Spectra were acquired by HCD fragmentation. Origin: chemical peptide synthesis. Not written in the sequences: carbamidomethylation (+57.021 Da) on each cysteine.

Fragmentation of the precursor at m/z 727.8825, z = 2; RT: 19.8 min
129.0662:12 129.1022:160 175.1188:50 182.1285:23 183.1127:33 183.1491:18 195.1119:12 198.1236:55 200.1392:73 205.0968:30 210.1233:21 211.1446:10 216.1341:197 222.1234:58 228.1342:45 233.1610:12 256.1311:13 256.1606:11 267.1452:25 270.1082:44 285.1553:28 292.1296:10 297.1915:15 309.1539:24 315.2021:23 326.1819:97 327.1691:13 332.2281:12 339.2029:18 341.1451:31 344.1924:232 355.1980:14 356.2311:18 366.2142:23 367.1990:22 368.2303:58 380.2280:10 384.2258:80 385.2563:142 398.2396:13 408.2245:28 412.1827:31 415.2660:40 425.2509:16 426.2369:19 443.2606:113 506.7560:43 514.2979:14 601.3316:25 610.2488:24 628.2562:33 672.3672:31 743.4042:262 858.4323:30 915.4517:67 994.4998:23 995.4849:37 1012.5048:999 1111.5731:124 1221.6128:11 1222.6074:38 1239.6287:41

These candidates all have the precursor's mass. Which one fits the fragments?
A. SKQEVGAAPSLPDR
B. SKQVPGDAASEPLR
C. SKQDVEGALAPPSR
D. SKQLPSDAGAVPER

Option B, SKQVPGDAASEPLR.

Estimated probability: 0.99
Marked peaks: 1012.5048 y10 | 743.4042 y7 | 344.1924 b3 | 216.1341 b2 | 385.2563 y3 | 1111.5731 y11 | 443.2606 b4 | 326.1819 b3-H2O | 200.1392 QV-CO internal | 915.4517 y9 | 368.2303 y3-NH3 | 198.1236 b2-H2O | 175.1188 y1 | 228.1342 QV internal | 270.1082 PGD internal | 506.7560 y10 2+ | 1239.6287 y12 | 415.2660 a4 | 1222.6074 y12-NH3 | 995.4849 y10-NH3 | 412.1827 PGDAA internal | 672.3672 y6 | 341.1451 PGDA internal | 858.4323 y8 | 601.3316 y5 | 994.4998 y10-H2O | 426.2369 b4-NH3 | 356.2311 KQV internal | 183.1491 PL-CO internal | 425.2509 b4-H2O | 514.2979 y4 | 327.1691 b3-NH3 | 1221.6128 y12-H2O | 211.1446 PL internal